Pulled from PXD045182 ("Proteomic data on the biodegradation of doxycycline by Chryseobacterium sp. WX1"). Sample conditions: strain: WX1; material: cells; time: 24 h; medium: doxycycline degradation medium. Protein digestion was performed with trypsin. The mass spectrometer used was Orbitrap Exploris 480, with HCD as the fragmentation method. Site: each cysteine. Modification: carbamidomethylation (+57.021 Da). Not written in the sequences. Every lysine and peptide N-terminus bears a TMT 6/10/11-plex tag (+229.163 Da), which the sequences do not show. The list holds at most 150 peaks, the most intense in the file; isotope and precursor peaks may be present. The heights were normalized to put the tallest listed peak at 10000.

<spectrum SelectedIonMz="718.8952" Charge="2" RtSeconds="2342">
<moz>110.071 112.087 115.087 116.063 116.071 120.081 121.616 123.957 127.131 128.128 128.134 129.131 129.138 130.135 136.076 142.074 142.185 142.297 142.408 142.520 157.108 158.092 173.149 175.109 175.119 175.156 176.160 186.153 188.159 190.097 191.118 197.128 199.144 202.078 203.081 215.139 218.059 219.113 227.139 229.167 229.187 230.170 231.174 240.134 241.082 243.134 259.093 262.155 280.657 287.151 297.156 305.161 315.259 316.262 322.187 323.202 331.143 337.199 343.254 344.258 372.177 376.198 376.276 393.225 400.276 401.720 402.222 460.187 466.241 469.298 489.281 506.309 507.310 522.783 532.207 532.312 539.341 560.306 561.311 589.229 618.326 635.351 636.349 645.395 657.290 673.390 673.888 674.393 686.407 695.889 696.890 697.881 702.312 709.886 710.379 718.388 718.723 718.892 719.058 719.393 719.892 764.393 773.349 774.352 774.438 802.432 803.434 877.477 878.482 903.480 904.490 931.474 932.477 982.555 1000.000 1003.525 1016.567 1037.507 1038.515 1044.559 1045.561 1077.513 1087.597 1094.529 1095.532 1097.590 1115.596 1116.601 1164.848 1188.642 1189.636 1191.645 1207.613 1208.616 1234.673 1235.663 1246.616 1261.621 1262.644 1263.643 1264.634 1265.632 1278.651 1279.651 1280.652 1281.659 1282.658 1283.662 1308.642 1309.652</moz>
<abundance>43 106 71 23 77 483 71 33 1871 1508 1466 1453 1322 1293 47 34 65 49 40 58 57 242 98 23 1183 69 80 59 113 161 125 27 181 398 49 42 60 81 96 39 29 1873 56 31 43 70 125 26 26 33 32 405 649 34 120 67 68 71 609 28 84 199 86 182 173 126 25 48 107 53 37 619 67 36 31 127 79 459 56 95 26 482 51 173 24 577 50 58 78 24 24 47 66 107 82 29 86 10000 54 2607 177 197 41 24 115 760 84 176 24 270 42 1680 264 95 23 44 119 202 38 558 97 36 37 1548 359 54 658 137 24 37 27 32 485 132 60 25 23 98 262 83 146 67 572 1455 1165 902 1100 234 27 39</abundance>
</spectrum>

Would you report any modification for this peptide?
Nope.

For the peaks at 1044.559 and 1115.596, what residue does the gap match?
They sit 71.037 apart, and that matches alanine (A) (residue mass 71.037).

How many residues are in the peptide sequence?
10 amino acid residues.

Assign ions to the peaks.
{"175.119": "y1", "322.187": "y2", "393.225": "y3", "506.309": "y4", "635.351": "y5", "764.393": "y6", "877.477": "y7", "1037.507": "y8", "1094.529": "y9", "343.254": "b1", "400.276": "b2", "560.306": "b3", "673.390": "b4", "802.432": "b5", "931.474": "b6", "1044.559": "b7", "1115.596": "b8", "157.108": "y1-H2O", "158.092": "y1-NH3", "305.161": "y2-NH3", "376.198": "y3-NH3", "489.281": "y4-NH3", "618.326": "y5-NH3", "1077.513": "y9-NH3", "1097.590": "b8-H2O", "315.259": "a1", "532.312": "a3", "645.395": "a4", "774.438": "a5", "903.480": "a6", "1016.567": "a7", "1087.597": "a8", "709.886": "prec-H2O 2+", "710.379": "prec-NH3 2+", "718.892": "prec 2+", "191.118": "AF-CO internal", "215.139": "IE-CO internal", "218.059": "GC internal", "219.113": "AF internal", "241.082": "EE-H2O internal", "243.134": "IE internal", "259.093": "EE internal", "331.143": "GCI internal", "372.177": "IEE internal", "460.187": "GCIE internal", "532.207": "CIEE internal", "112.087": "immonium R-NH3", "120.081": "immonium F", "230.170": "cleaved tag", "127.131": "reporter", "128.128": "reporter", "128.134": "reporter", "129.131": "reporter", "129.138": "reporter", "130.135": "reporter", "231.174": "cleaved tag M+1", "316.262": "a1 M+1", "344.258": "b1 M+1", "507.310": "y4 M+1", "561.311": "b3 M+1", "636.349": "y5 M+1", "674.393": "b4 M+1", "719.393": "prec 2+ M+1", "719.892": "prec 2+ M+2", "803.434": "b5 M+1", "878.482": "y7 M+1", "904.490": "a6 M+1", "932.477": "b6 M+1", "1038.515": "y8 M+1", "1045.561": "b7 M+1", "1095.532": "y9 M+1", "1116.601": "b8 M+1"}

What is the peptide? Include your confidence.
IGCIEEIAFR, confident, 99%

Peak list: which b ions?
b1, b2, b3, b4, b5, b6, b7 and b8.

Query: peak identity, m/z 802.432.
That's b5 at m/z 802.432, in other words the first 5 residues (IGCIE), charge 1+.

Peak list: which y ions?
y1, y2, y3, y4, y5, y6, y7, y8 and y9.